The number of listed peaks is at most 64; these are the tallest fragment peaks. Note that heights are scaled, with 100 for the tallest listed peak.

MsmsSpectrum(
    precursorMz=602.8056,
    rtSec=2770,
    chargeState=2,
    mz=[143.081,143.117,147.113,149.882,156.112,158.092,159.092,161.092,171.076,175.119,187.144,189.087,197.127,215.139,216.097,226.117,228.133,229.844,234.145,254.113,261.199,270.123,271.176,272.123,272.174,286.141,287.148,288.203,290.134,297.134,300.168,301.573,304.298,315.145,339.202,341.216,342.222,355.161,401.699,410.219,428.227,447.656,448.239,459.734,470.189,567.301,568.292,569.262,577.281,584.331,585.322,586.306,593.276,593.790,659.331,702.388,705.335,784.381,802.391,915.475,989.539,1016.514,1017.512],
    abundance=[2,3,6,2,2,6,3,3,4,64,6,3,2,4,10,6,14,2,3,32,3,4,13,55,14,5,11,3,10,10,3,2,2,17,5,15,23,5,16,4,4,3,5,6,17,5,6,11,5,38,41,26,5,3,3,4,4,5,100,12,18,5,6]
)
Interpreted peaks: y(1) +K 147.113, y(2) +S 234.145, y(4) +DV 448.239, y(5) +E 577.281, y(6) +Q 705.335, y(7) +P 802.391, y(7)^2+ 401.699, y(8) +L 915.475, y(9) +T 1016.514, b(2) +ST 189.087, b(3) +T 290.134, y(7)-H2O 784.381, b(2)-H2O 171.076, b(3)-H2O 272.123, a(2) 161.092, int LPQ 339.202, int PQE 355.161, int PQED 470.189, y(9) isotope 1017.512
Proposed peptide: STTLPQEDVSK
Chance of being right: 0.99
Other contenders: n/a
Mods: none
Formula: C50H85N13O21
Error: -1.4 ppm
Cleavages seen: 8 of 10
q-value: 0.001
From protein: Ribosomal RNA processing 1B (Rrp1b, A0ABK0LB97)
Organism: Rattus norvegicus

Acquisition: Species: Rattus norvegicus. The study asks how the activated GLP-1 receptor in pancreatic beta cells links to mitochondrial remodelling. Anti-FLAG co-immunoprecipitates from rat INS-1 832/3 cells stably expressing SNAP/FLAG-tagged human GLP-1R were analysed by label-free LC-MS/MS to define receptor interactors under vehicle versus brief agonist stimulation. Sample conditions: material: beta cell line (insulinoma cells); extract: anti-FLAG co-immunoprecipitate, on-bead tryptic digest. Protein cleavage by trypsin. Peptides were fragmented with HCD and the spectra were recorded on Q Exactive.